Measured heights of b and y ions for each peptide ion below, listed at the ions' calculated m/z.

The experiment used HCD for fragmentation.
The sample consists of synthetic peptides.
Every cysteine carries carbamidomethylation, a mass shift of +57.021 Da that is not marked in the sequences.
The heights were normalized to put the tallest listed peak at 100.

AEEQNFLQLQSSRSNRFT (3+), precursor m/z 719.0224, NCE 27
120.066=1% <y1>
201.087=13% <b2>
330.130=3% <b3>
434.225=1% <y7 2+>
458.188=1% <b4>
477.741=4% <y8 2+>
541.771=5% <y9 2+>
572.231=1% <b5>
598.313=11% <y10 2+>
624.310=1% <y5>
662.342=36% <y11 2+>
718.884=100% <y12 2+>
792.418=14% <y13 2+>
849.440=22% <y14 2+>
913.469=11% <y15 2+>
977.990=15% <y16 2+>
1042.511=1% <y17 2+>
1195.618=1% <y10>
1323.676=1% <y11>

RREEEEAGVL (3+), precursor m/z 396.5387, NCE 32
132.102=32% <y1>
157.108=1% <b2 2+>
221.630=2% <b3 2+>
231.170=1% <y2>
286.151=4% <b4 2+>
313.210=2% <b2>
350.672=9% <b5 2+>
415.194=32% <b6 2+>
450.712=24% <b7 2+>
479.223=100% <b8 2+>
528.757=4% <b9 2+>
700.337=1% <b5>
829.380=1% <b6>
900.417=1% <b7>
957.438=13% <b8>

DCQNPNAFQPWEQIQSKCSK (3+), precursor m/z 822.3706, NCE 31
147.113=16% <y1>
234.145=6% <y2>
276.065=100% <b2>
394.175=37% <y3>
404.123=35% <b3>
518.166=35% <b4>
522.270=14% <y4>
609.302=35% <y5>
695.843=68% <y11 2+>
737.361=23% <y6>
833.406=15% <y13 2+>
850.445=20% <y7>
868.925=15% <y14 2+>
974.473=88% <y16 2+>
978.504=17% <y8>
1107.546=29% <y9>
1390.678=100% <y11>

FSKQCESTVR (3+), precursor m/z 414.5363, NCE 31
175.119=43% <y1>
274.187=15% <y2>
375.235=26% <y3>
462.267=83% <y4>
504.251=55% <y8 2+>
547.767=100% <y9 2+>
591.310=29% <y5>
751.340=52% <y6>
879.399=54% <y7>

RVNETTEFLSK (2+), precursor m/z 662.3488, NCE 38
147.113=20% <y1>
234.145=40% <y2>
256.177=1% <b2>
347.229=7% <y3>
370.220=2% <b3>
494.297=4% <y4>
499.262=8% <b4>
600.310=7% <b5>
701.358=14% <b6>
830.400=100% <b7>
977.469=43% <b8>
1090.553=7% <b9>
1177.585=3% <b10>

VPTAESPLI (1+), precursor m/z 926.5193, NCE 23
197.128=1% <b2>
245.186=1% <y2>
298.176=3% <b3>
342.239=18% <y3>
369.213=4% <b4>
429.271=18% <y4>
498.256=31% <b5>
558.313=3% <y5>
585.288=100% <b6>
629.350=5% <y6>
682.341=4% <b7>
730.398=5% <y7>
795.425=42% <b8>
827.451=11% <y8>

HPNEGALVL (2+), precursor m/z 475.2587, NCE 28
132.102=24% <y1>
231.170=14% <y2>
235.119=8% <b2>
268.117=1% <b5 2+>
303.635=3% <b6 2+>
360.177=2% <b7 2+>
478.204=1% <b4>
535.226=2% <b5>
606.263=38% <b6>
719.347=100% <b7>
818.416=25% <b8>

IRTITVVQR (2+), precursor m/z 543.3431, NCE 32
175.119=96% <y1>
270.192=19% <b2>
402.246=9% <y3>
486.801=13% <y8 2+>
501.314=7% <y4>
602.362=34% <y5>
684.440=49% <b6>
715.446=25% <y6>
783.509=51% <b7>
816.494=100% <y7>
911.567=42% <b8>

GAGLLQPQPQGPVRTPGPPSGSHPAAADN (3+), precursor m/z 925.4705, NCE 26
129.066=1% <b2>
186.087=4% <b3>
299.171=23% <b4>
412.255=20% <b5>
540.314=14% <b6>
558.252=15% <y6>
560.755=1% <y12 2+>
637.367=2% <b7>
637.792=2% <y14 2+>
695.311=1% <y7>
765.425=4% <b8>
864.427=2% <y18 2+>
876.481=1% <b18 2+>
892.937=5% <y19 2+>
956.967=1% <y20 2+>
990.537=1% <b10>
1005.493=36% <y21 2+>
1023.449=1% <y11>
1069.522=2% <y22 2+>
1109.080=7% <b23 2+>
1118.049=100% <y23 2+>
1120.502=2% <y12>
1177.523=1% <y13>
1182.078=6% <y24 2+>
1228.643=1% <b26 2+>
1238.620=7% <y25 2+>
1274.576=4% <y14>
1531.725=1% <y16>